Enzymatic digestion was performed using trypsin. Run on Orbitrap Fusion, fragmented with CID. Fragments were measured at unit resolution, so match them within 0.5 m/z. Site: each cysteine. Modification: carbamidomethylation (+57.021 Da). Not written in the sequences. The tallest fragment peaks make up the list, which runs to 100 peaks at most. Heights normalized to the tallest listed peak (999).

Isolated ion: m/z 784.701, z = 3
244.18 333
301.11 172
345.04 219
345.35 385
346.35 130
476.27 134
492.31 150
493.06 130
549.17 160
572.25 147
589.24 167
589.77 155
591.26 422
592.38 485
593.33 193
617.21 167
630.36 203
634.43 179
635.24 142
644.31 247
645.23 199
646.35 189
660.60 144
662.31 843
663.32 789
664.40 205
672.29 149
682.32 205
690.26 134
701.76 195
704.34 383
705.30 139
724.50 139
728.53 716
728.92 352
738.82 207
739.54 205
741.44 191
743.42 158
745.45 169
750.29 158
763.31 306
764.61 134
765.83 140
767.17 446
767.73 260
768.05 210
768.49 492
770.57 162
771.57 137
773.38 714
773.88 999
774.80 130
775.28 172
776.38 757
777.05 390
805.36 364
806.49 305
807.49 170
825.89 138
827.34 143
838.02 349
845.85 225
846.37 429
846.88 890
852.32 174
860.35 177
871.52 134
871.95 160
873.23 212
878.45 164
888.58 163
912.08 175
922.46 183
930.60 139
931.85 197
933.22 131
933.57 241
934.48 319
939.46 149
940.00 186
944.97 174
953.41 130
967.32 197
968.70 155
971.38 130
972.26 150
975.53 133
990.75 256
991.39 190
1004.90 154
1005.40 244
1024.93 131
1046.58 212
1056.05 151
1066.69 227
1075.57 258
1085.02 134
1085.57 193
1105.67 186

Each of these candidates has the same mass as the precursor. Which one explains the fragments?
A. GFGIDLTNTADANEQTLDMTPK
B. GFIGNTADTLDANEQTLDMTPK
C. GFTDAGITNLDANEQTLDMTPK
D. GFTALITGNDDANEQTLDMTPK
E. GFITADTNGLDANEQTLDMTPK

C: GFTDAGITNLDANEQTLDMTPK.

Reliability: 99%
Interpreted peaks:
244.18	y(2)
345.35	y(3)
476.27	y(4)
591.26	y(5)
704.34	y(6)
805.36	y(7)
933.57	y(8)
846.37	y(15)++
549.17	b(6)
662.31	b(7)
763.31	b(8)
644.31	b(7)-H2O
860.35	b(9)-NH3
705.30	y(6) iso1